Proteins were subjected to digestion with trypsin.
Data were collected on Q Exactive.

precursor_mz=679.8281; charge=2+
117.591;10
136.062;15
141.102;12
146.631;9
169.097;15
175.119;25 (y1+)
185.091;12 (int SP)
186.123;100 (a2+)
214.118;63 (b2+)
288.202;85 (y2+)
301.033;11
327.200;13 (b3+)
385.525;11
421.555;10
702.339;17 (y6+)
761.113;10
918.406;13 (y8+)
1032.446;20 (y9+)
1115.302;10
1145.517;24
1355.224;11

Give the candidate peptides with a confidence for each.
NVLNSESPDDIR - 0.99

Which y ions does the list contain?
y1, y2, y6, y8 and y9.

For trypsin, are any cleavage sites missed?
Zero missed sites.

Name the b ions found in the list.
b2 and b3.

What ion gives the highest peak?
For m/z 186.123, the assignment is a2+: the first 2 residues (NV), charge 1+, minus CO.